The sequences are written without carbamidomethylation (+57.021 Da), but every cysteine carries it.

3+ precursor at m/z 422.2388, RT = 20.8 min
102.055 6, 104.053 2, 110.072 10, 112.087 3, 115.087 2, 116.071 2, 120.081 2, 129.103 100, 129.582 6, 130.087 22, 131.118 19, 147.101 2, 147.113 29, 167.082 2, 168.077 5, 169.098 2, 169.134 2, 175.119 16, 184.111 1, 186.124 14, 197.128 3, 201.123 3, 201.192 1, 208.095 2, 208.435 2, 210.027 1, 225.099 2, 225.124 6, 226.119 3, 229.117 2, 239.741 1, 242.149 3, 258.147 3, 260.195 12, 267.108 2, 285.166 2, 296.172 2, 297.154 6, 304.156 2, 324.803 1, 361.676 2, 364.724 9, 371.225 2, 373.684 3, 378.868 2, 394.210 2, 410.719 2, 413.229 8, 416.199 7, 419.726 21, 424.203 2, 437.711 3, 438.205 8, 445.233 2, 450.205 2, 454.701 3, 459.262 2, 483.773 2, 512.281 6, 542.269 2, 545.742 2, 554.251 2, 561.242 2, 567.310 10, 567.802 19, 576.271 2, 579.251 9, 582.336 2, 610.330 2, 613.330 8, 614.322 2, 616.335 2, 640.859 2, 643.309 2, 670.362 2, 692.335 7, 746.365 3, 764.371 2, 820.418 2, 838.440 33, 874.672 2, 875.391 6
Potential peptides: {"LQGKPQSHELK": "99%"}
Molecular formula: C55H93N17O17 | Monoisotopic mass: 1263.6935 Da | Error: +0.8 ppm | Protein match: NudC domain-containing protein 3 (NUDCD3, Q8IVD9) | Taxon: Homo sapiens | Measured neutral mass: 1263.695 Da | Residues whose order the peaks leave open: L1-Q2, P5-Q6, S7-E9
Annotated peaks: 147.11 [y1] | 260.20 [y2] | 613.33 [y5] | 838.44 [y7] | 419.73 [y7^2] | 483.77 [y8^2] | 512.28 [y9^2] | 242.15 [b2] | 129.10 [y1-H2O] | 130.09 [y1-NH3] | 371.23 [y3-H2O] | 820.42 [y7-H2O] | 410.72 [y7-H2O^2] | 567.31 [y10-H2O^2] | 567.80 [y10-NH3^2] | 225.12 [b2-NH3] | 579.25 [int PQSHE] | 692.34 [int PQSHEL] | 102.06 [imm(E)] | 110.07 [imm(H)]

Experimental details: The sample was sourced from Homo sapiens. Experimental condition: run type: fraction series; material: kidney cortex biopsy, pooled; fraction: gel slice 14. Proteins were subjected to digestion with trypsin. The spectra were recorded on Q Exactive HF.